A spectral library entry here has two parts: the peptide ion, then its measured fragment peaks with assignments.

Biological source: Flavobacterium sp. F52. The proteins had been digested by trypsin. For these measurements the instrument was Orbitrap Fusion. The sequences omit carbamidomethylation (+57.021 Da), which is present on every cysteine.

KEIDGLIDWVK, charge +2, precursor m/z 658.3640
907.46   100
649.85   58 precursor-NH3 2+
651.31   51
1058.59   50 y(9)
1103.48   45
945.50   45 y(8)
830.47   40 y(7)
730.41   40
719.43   39
1020.55   39
432.26   37 y(3)
782.35   36
859.45   33
617.32   30
885.47   28 b(8) iso1
486.25   28 b(4)
678.36   27
884.47   26 b(8)
988.50   25
298.21   24
1187.63   24 y(10)
548.32   23
465.24   21
718.42   20
371.23   20 b(3)
758.44   20
649.36   19 precursor-H2O 2+
806.42   19
1133.63   18
580.27   16
547.29   15 y(4)
656.36   15 b(6)
546.29   14
741.45   13
551.29   13
510.79   12
484.22   12
240.13   12 b(2)-H2O
1169.60   12 b(10)
457.26   11
Reliability: 0.99

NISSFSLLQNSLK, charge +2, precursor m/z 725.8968
702.41   100 y(6)
902.52   95 y(8)
1049.60   83 y(9)
1237.67   59
589.33   43 y(5)
815.49   42 y(7)
461.27   40 y(4)
1150.64   25
301.15   24
572.31   21 y(5)-NH3
318.14   19
601.33   18
384.19   18 b(4)-H2O
531.25   15 b(5)-H2O
716.89   15 precursor-H2O 2+
549.27   13 b(5)
708.38   13
728.40   12
631.35   10
727.86   9
567.83   9
664.86   9
749.39   9 b(7)
282.18   9
330.18   9
425.22   9
518.25   9
214.12   9
566.82   9
330.14   8 QNS internal
503.26   8
592.32   8
621.33   8
891.46   8
462.27   8
610.84   8
548.28   8
283.14   7
915.49   7
490.70   7
Reliability: 0.99

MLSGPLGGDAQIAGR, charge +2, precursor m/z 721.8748
844.42   100 y(9)
527.78   60 y(11) 2+
600.31   60 y(13) 2+ iso1
556.29   58 y(12) 2+
599.81   56 y(13) 2+
787.40   41 y(8)
656.35   24 b(7)
730.38   24 y(7)
713.37   22 b(8)
615.34   21
957.51   21 y(10)
1054.56   20 y(11)
1198.61   18 y(13)
416.21   18
712.87   17 precursor-H2O 2+
1005.45   17
245.13   14 b(2)
713.29   14
616.35   13
724.86   12
342.20   11
572.33   10
303.18   10 y(3)
672.36   10
904.41   10
723.83   10
544.32   10 y(5)
705.36   9
327.20   9
1219.57   9
413.28   8
571.32   8
723.85   8
1111.59   8 y(12)
712.39   7 y(7)-H2O
1219.55   7
486.23   7 b(5)
723.87   7
582.30   6
503.23   6
Reliability: 0.99

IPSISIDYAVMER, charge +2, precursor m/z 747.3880
690.84   100 y(12) 2+
883.40   27 y(7)
1083.52   22 y(9)
298.18   12 b(3)
768.37   10 y(6)
738.38   10 precursor-H2O 2+
498.29   9 b(5)
996.48   8 y(8)
411.26   7 b(4)
534.27   7 y(4)
633.31   7 y(11)-H2O 2+
605.30   6 y(5)
480.28   5 b(5)-H2O
367.20   5
622.33   5
613.32   5
1283.62   4 y(11)
681.83   4 y(12)-H2O 2+
878.44   4
385.21   4 PSIS internal
726.40   4 b(7)
738.87   4 precursor-NH3 2+
570.29   4
280.17   4 b(3)-H2O
492.28   4
691.39   3
712.37   3
740.36   3
979.95   3
1284.64   3
413.13   3
624.83   3
624.31   3
1036.51   3
1066.49   3 y(9)-NH3
383.27   3 a(4)
432.23   3
594.37   2
384.22   2
676.00   2
Reliability: 0.99

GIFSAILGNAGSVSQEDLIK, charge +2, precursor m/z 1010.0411
589.33   100 b(6)
702.42   84 b(7)
832.44   57 y(7)
1317.67   50 y(13)
1075.56   46 y(10)
476.25   39 b(5)
944.52   30 b(10)
1001.53   29 b(11)
571.32   26 b(6)-H2O
458.24   24 b(5)-H2O
674.42   21 a(7)
561.34   19 a(6)
759.44   18 b(8)
1260.65   13 y(12)
1147.61   13 y(11) iso1
931.50   13 y(8)
684.41   12 b(7)-H2O
1146.60   12 y(11)
873.48   12 b(9)
924.99   12 y(18) 2+
972.57   11
718.39   11
544.31   10
430.24   10
425.26   10
1119.63   9
373.29   9 y(3)
1001.03   9 precursor-H2O 2+
425.25   9
746.41   8
852.45   8
487.29   7
572.33   7
772.42   7 y(15) 2+
1019.54   7
738.36   7
504.32   7
613.37   7
517.28   7
715.38   7
Reliability: 0.99